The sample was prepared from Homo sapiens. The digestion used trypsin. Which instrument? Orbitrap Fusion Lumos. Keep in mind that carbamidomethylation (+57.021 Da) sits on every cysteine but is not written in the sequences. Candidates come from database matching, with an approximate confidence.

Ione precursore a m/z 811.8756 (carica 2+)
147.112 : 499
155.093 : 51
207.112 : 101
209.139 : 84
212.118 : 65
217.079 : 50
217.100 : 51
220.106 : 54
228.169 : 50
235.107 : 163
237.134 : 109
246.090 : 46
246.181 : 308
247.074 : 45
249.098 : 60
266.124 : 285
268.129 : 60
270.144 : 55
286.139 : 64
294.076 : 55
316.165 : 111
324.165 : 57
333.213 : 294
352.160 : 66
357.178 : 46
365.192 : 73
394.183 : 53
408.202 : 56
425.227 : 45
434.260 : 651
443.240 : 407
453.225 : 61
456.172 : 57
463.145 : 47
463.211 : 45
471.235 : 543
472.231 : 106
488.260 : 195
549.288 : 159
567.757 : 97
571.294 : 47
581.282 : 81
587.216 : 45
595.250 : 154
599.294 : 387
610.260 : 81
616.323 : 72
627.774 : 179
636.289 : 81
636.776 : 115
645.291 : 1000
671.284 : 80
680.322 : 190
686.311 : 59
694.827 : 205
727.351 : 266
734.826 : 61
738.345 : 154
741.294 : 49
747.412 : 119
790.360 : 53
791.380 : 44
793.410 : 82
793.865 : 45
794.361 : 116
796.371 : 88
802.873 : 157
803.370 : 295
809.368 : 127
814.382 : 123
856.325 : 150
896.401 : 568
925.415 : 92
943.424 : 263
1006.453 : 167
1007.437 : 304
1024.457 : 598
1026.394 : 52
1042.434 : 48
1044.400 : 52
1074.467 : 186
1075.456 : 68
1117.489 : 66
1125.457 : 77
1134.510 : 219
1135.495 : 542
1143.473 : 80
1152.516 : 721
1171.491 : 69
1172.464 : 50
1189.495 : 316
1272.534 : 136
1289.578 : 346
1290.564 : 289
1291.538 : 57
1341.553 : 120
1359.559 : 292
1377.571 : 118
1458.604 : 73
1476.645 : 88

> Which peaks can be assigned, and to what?
ion	m/z
y1	147.112
y2	246.181
y3	333.213
y4	434.260
y5	549.288
y6	680.322
y7	809.368
y8	896.401
y9	1024.457
y10	1152.516
y11	1289.578
y11++	645.291
y12++	694.827
y13++	738.345
b2	235.107
b4	471.235
b5	599.294
b6	727.351
b7	814.382
b8	943.424
b9	1074.467
b10	1189.495
b10++	595.250
b12	1377.571
b13	1476.645
y2-H2O	228.169
y9-H2O	1006.453
y9-NH3	1007.437
y10-H2O	1134.510
y10-NH3	1135.495
y10-H2O++	567.757
y11-H2O++	636.289
y12-NH3++	686.311
b2-H2O	217.100
b3-H2O	316.165
b4-H2O	453.225
b5-H2O	581.282
b7-H2O	796.371
b8-H2O	925.415
b8-H2O++	463.211
b10-H2O	1171.491
b10-NH3	1172.464
b11-H2O	1272.534
b12-H2O	1359.559
a2	207.112
a4	443.240
a5	571.294
parent-H2O++	802.873
parent-NH3++	803.370
int. VH-CO	209.139
int. VH	237.134
int. MD	247.074
int. HQ	266.124
int. SVH	324.165
int. VHQ	365.192
int. HQQ	394.183

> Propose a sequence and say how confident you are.
FSVHQQSEMDTSVK
Reliability: confident, 99%

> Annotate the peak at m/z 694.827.
m/z 694.827 represents y12++, namely the last 12 residues (VHQQSEMDTSVK), charge 2+.

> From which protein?
Integrin alpha-V (ITGAV, P06756), residues 729 to 742.

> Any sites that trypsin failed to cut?
No site was missed.